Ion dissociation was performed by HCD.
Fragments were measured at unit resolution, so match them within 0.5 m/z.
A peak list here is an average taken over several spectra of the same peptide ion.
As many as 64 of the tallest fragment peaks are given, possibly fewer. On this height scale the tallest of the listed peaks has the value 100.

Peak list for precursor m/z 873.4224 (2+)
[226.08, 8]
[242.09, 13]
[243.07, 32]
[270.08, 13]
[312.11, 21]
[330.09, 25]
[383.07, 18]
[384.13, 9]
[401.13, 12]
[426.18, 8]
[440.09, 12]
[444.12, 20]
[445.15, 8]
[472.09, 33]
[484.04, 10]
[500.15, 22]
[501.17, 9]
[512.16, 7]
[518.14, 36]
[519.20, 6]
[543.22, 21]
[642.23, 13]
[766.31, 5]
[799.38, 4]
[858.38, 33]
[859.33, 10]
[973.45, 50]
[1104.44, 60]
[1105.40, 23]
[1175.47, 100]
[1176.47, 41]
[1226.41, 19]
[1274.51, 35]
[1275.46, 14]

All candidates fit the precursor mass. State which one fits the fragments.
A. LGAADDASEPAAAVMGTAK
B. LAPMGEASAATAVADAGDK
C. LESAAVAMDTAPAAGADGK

(C)
Number of matched b and y ions: 2 for A, 0 for B and 11 for C.

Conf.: high
Matched peaks: {"y13": 1175.47, "y12": 1104.44, "y11": 973.45, "y13 isotope": 1176.47, "y6": 518.14, "y14": 1274.51, "y10": 858.38, "b5": 472.09, "b2": 243.07, "b3": 330.09, "y12 isotope": 1105.40, "y6-18": 500.15, "a6": 543.22, "b3-18": 312.11, "a5": 444.12, "b4-18": 383.07, "y14 isotope": 1275.46, "b7": 642.23, "b4": 401.13, "y10 isotope": 859.33, "b2-17": 226.08, "y6 isotope": 519.20}